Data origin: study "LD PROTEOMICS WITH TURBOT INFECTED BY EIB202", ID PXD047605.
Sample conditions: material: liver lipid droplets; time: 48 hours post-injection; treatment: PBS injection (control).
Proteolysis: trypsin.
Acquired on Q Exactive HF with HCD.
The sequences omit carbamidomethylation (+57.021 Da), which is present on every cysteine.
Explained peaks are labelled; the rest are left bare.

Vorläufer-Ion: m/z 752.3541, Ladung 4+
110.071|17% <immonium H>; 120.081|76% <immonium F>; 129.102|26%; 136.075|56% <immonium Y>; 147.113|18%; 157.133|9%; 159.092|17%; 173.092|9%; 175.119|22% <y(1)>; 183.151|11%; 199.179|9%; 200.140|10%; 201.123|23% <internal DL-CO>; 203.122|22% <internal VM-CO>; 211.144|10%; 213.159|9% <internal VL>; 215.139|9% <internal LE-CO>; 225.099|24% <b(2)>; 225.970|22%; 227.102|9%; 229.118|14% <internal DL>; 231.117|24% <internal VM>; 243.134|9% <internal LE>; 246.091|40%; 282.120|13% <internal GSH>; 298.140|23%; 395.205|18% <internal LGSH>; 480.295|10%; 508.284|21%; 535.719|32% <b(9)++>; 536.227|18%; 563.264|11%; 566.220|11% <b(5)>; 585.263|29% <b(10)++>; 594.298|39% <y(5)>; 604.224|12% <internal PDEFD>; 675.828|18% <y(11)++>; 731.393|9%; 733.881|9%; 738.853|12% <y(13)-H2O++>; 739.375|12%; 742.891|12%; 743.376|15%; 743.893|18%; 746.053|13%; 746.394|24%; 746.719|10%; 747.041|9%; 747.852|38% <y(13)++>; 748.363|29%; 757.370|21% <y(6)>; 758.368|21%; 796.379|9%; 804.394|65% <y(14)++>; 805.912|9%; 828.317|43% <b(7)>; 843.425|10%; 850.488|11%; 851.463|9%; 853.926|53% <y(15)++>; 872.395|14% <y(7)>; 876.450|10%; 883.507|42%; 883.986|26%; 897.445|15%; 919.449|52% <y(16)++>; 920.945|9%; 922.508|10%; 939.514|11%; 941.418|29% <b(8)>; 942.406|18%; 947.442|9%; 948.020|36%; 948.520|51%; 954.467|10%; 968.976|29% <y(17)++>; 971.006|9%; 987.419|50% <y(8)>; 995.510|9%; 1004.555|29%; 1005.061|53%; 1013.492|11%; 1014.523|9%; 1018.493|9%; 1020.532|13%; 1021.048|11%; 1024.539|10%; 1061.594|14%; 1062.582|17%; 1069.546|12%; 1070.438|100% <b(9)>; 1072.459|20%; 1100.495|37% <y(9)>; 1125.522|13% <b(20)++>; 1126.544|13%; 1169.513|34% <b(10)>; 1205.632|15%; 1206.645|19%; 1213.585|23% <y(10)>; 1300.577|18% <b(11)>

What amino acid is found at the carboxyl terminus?
That is arginine (R).

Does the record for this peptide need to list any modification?
Modifications to report: none.

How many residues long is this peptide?
Residue count: 26.

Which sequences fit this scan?
SHPDEFDLEVMVLGSHLIDDYGNTFR (prob. 99%)

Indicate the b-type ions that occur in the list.
b2, b5, b7, b8, b9, b10, b11 and b20.

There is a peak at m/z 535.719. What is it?
That's b(9)++ at m/z 535.719, in other words the first 9 residues (SHPDEFDLE), charge 2+.